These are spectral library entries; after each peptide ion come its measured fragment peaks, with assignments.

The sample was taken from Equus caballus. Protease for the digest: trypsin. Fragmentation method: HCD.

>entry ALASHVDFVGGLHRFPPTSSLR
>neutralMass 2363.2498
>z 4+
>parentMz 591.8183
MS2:
147.1132   46
157.1337   466 "a2"
158.0925   56 "y1-NH3"
159.0774   46
159.0913   49
159.1131   88
171.1126   56
173.1285   999
175.1194   425 "y1"
183.1498   54
185.1286   204 "b2"
200.1400   49
201.1238   181
209.1396   63
219.1496   51
225.0987   86
226.1183   56
240.1345   67
258.1440   52
260.1132   56
278.1239   65 "int. ASH-H2O"
296.1356   65 "int. ASH"
355.0704   193
456.2907   56
462.2665   57 "y4"
487.7838   65
510.2315   59
599.3317   66 "y10^2"
599.8320   67 "y10^2 iso1"
637.3550   410
638.8494   82
660.3683   85 "y6"
684.8752   74
693.8956   300
694.3859   284
712.8928   544 "y13^2"
757.4207   76 "y7"
758.4193   192
762.9335   62
786.9285   955
830.9658   60
835.9604   99 "y15^2"
836.4670   181 "y15^2 iso1"
841.4280   102 "b8"
893.4777   344 "y16^2"
904.4836   68 "y8"
943.0001   175 "y17^2"
943.5104   272
Estimated confidence: near certain

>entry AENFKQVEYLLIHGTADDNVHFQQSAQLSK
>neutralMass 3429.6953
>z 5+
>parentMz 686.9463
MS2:
147.1127   218 "y1"
155.0814   392
166.0613   75
173.0919   999 "a2"
183.1124   75 "int. LS-H2O"
195.0882   106 "int. HG"
199.1803   93
201.0869   556 "b2"
201.1230   81 "int. LS"
216.1336   108 "y2-H2O"
234.1230   272 "int. NF-CO"
234.1446   418 "y2"
249.1597   160 "int. YL-CO"
251.1498   121 "int. IH"
262.1185   91 "int. NF"
276.1701   119 "int. FK"
277.1537   237 "int. YL"
293.1128   109 "int. EY"
315.1296   141 "b3"
347.2286   212 "y3"
364.2342   74 "int. LIH"
390.2365   88 "int. YLL"
406.1971   105 "int. EYL"
434.2026   92 "a4"
462.1969   120 "b4"
475.2831   88 "y4"
501.2505   108 "y13^3"
518.2709   102 "int. NFKQ"
519.2807   100 "int. EYLL"
546.3267   90 "y5"
587.3026   202 "y10^2"
590.2875   85 "b5"
620.3400   98
633.3571   182 "y6"
661.6475   279 "y18^3"
699.3378   89 "y19^3"
700.3381   127 "b6-H2O"
701.3307   90 "b6-NH3"
718.3506   371 "b6"
729.3845   76
737.0367   80 "y20^3"
744.3896   80 "y7-NH3"
751.3749   83 "y13^2"
761.4171   135 "y7"
775.0686   84
808.9048   88
810.3344   190
817.4200   135 "b7"
818.8629   74
827.3857   82
829.0855   85 "y22^3"
872.4432   176
875.3941   78
889.4744   189 "y8"
894.9315   76 "y16^2"
914.4344   77 "y17-H2O^2"
923.4384   429 "y17^2"
940.4352   113
946.4623   116 "b8"
983.4628   107 "y18-NH3^2"
991.9695   315 "y18^2"
1036.5411   351 "y9"
1048.5137   97 "y19^2"
1173.5995   219 "y10"
Estimated confidence: near certain

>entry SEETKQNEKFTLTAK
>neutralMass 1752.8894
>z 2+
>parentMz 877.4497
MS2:
147.1128   420 "y1"
154.0501   85
167.1175   51
169.0972   64
171.0760   77
173.0925   236 "int. TA"
185.1290   49
187.1441   90 "int. TL-CO"
189.0870   677 "a2"
200.1392   79 "y2-H2O"
212.1401   56 "int. TK-H2O"
213.0866   91 "int. ET-H2O"
215.1390   74 "int. TL"
217.0817   999 "b2"
218.1500   456 "y2"
230.1498   477 "int. TK"
231.0976   79 "int. ET"
278.1132   51
316.1925   50
319.1972   739 "y3"
323.1726   64
341.1836   56
346.1238   405 "b3"
369.2157   56
428.2871   298
429.1638   165 "b4-H2O"
432.2818   185 "y4"
447.1733   251 "b4"
533.3301   261 "y5"
557.2607   54 "b5-H2O"
575.2754   62
581.8120   87 "y10-NH3^2"
592.2980   78
602.2913   63 "b10-H2O^2"
654.3696   175 "y11^2"
680.3987   305 "y6"
685.3199   178 "b6-H2O"
686.3087   90
696.8832   72
703.3312   224 "b6"
704.8913   220 "y12^2"
769.9172   74
808.4976   197 "y7"
868.4468   196 "prec-H2O^2"
868.9448   280 "prec-NH3^2"
937.5308   68 "y8"
938.5532   65
946.4215   201 "b8"
963.4356   73
1051.5795   313 "y9"
1161.6356   69 "y10-H2O"
1162.6370   312
1163.5992   69
1179.6409   248 "y10"
1203.5745   96 "b10-H2O"
1307.7319   107 "y11"
Estimated confidence: near certain

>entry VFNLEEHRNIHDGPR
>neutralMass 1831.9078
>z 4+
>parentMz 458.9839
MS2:
141.1025   59
143.1177   52
147.1126   74
155.1177   69
157.1086   30 "y1-H2O"
158.0925   48 "y1-NH3"
169.1336   28
173.1287   49
175.1191   394 "y1"
183.1128   106
183.1494   30
187.1442   350
199.1808   55
200.1394   285 "int. NL-CO"
201.1236   62
213.0873   45
215.1392   117
217.0968   118
219.1494   297 "a2"
223.1075   103
226.1190   63
228.1346   74 "int. NL"
229.0941   49
245.0925   63
247.1427   45 "b2"
251.1023   28
253.0929   122 "int. HD"
262.1193   163 "int. FN"
272.1721   74 "y2"
291.1428   32 "y5^2"
299.0621   29
312.1673   62 "y3-NH3"
329.1930   999 "y3"
352.1613   66
444.2189   137 "y4"
454.2373   57
474.2697   57 "b4"
482.7598   56 "y8^2"
491.5797   32 "y12^3"
517.2924   47
529.5978   29 "y13^3"
532.2905   29
542.7707   55 "y9-NH3^2"
551.2878   269 "y9^2"
571.3033   68
581.2791   119 "y5"
592.6385   28
615.7995   147 "y10^2"
617.3661   55
623.3353   28
671.3278   70 "y11-H2O^2"
680.3297   247 "y11^2"
685.3195   54
736.8685   128 "y12^2"
741.8679   84
773.3837   86
785.3836   73 "y13-NH3^2"
793.8919   110 "y13^2"
799.3867   31
808.4128   58 "y7"
902.4216   86
1031.4668   105
1144.5499   90
1258.5951   46
Estimated confidence: near certain

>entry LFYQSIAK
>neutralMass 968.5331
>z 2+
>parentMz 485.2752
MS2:
147.1129   454 "y1"
159.0917   427
165.0548   73
167.0811   90
173.1287   347
175.1194   130
181.0970   219
182.0813   67
183.1130   149
187.1440   205
195.0758   106
198.0870   106
198.1242   71
200.1391   88 "y2-H2O"
201.1234   232 "y2-NH3"
207.1129   88
212.1030   110
216.0985   107
216.1346   65
218.1499   346 "y2"
226.1195   71
233.1649   999 "a2"
235.0829   79
239.1502   86
240.0981   108
252.1086   70
261.1595   142 "b2"
267.1095   137
283.1442   162
292.1294   461
311.1384   68
311.1718   97
321.1300   108
322.1115   122
331.2341   129 "y3"
339.1397   96
361.1510   364 "int. YQS-H2O"
365.1852   111
379.1610   282 "int. YQS"
395.1927   74
418.2662   440 "y4"
468.1848   92
468.2560   148
474.2339   122
506.2362   82
508.2159   114
528.3145   89 "y5-H2O"
529.3017   165 "y5-NH3"
546.3275   190 "y5"
565.2732   71
577.2713   83
579.2869   107
636.3109   143
643.3542   68
664.3008   90
674.3571   91
709.3891   820 "y6"
723.3523   66
742.3281   68
767.3528   108
813.3591   66
856.4620   231 "y7"
870.4161   102
941.4521   89
Estimated confidence: near certain

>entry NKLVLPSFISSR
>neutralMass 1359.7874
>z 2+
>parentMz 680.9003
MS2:
147.1131   41
155.0815   40
158.0919   38 "y1-NH3"
159.0914   53
167.0810   28 "int. PS-H2O"
173.1282   52 "int. IS-CO"
175.1188   148 "y1"
183.1486   34
184.1079   112
185.0917   30 "int. PS"
185.1650   44 "int. LV-CO"
186.1233   29
197.1644   55
198.1232   97
199.1803   27
201.1232   51 "int. IS"
208.1082   40
209.0915   315
212.1033   25
213.1593   66 "int. LV"
224.1761   46
225.1350   64 "b2-H2O"
226.1184   348 "b2-NH3"
243.1450   354 "b2"
252.1703   75
260.1962   23
262.1492   35 "y2"
270.1805   83
304.1640   29
308.1608   34
314.1491   62
321.1914   150
328.2336   26 "a3"
332.1584   112 "y3-NH3"
338.2178   191 "b3-H2O"
339.1998   119 "b3-NH3"
341.2546   30 "int. KLV"
342.2132   45
349.1840   43 "y3"
356.2286   340 "b3"
369.2505   50
410.2756   29
417.2496   56
427.3023   25 "a4"
437.2861   29 "b4-H2O"
438.2717   31 "b4-NH3"
445.2439   74 "y4-NH3"
454.3377   31 "int. KLVL"
455.2961   170 "b4"
469.3118   40
540.3844   23 "a5"
568.3833   73 "b5"
621.3320   29
696.3641   39 "y6"
775.4114   64 "y7-H2O"
776.3973   83 "y7-NH3"
793.4196   999 "y7"
888.4998   35 "y8-H2O"
889.4789   53 "y8-NH3"
906.5042   563 "y8"
987.5593   31 "y9-H2O"
988.5410   27 "y9-NH3"
1005.5720   725 "y9"
1118.6553   508 "y10"
Estimated confidence: near certain